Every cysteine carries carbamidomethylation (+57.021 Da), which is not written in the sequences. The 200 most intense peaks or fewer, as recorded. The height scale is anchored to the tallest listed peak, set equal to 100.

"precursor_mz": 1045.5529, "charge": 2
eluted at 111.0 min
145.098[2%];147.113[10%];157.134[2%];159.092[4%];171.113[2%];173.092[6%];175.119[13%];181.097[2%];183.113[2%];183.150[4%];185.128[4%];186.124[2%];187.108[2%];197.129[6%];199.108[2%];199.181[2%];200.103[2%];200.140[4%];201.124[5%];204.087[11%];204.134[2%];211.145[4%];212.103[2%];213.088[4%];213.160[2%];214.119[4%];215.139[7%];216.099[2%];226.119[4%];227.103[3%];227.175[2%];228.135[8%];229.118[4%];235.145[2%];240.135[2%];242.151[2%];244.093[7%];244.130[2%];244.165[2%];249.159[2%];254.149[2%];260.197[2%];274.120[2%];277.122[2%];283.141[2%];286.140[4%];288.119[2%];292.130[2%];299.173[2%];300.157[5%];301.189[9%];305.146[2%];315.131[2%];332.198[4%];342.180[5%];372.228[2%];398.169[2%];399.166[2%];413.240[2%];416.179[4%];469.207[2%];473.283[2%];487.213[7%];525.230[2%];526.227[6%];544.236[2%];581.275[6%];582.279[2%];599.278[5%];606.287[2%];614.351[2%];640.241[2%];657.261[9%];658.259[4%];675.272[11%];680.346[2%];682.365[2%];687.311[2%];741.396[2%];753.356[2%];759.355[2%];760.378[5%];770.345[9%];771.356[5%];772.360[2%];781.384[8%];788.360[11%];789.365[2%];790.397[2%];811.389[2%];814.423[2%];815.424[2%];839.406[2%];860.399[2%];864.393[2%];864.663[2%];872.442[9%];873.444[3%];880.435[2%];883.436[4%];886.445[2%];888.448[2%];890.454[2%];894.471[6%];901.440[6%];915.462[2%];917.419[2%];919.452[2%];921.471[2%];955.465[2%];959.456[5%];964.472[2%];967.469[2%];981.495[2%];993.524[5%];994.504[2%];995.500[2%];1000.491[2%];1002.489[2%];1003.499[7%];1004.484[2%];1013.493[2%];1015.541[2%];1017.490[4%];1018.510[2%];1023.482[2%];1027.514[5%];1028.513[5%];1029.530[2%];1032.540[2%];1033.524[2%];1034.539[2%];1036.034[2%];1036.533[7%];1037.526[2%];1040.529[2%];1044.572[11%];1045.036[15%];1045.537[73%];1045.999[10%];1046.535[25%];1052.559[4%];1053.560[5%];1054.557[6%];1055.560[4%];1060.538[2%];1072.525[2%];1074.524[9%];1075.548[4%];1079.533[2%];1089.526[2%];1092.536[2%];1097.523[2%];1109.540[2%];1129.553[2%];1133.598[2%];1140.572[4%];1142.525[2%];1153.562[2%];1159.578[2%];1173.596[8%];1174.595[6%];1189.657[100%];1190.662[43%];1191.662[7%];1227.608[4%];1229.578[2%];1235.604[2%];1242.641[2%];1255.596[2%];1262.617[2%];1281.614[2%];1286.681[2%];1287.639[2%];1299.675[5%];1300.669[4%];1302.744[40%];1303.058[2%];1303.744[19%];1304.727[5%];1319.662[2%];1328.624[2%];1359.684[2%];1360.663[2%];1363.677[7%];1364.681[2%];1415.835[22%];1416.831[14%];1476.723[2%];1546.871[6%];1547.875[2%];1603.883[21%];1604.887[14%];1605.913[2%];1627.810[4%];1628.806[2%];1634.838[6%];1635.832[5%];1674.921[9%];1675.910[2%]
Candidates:
  TADQAGMIIPVVITVYQDR: 0.99
Elemental formula: C92H152N24O29S; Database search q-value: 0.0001; Order not fixed by the main ion series: T1-A2, P10-V11, Y16-D18
Labelled peaks: y10 = 1189.66, y10 isotope = 1190.66, y11 = 1302.74, y12 = 1415.84, y14 = 1603.88, y11 isotope = 1303.74, y14 isotope = 1604.89, y12 isotope = 1416.83, y1 = 175.12, b8 = 788.36, b7 = 675.27, b7-H2O = 657.26, b8-H2O = 770.35, y15 = 1674.92, y6 = 781.38, y10 2nd isotope = 1191.66, internal DQ = 244.09, b5 = 487.21, internal IT = 215.14, prec-H2O++ = 1036.53, y4 = 581.28, y7 = 894.47, internal PV = 197.13, b9 = 901.44, y13 = 1546.87, b2 = 173.09, b6-H2O = 526.23, y8 = 993.52, internal TV = 201.12, b9-H2O = 883.44, b7-H2O isotope = 658.26, internal IP-CO = 183.15, b4 = 416.18, internal IP = 211.15, a9 = 873.44, b5-H2O = 469.21, b8 isotope = 789.37, internal VI = 213.16, y13 isotope = 1547.88, b6 = 544.24, internal ADQ = 315.13, internal II-CO = 199.18, internal II = 227.18, y5 = 680.35, internal YQ = 292.13, b3 = 288.12, internal TV-H2O = 183.11, internal DQ-CO = 216.10, b4-H2O = 398.17, a2 = 145.10, internal QA = 200.10, y4 isotope = 582.28

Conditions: Enzyme used for proteolysis: trypsin.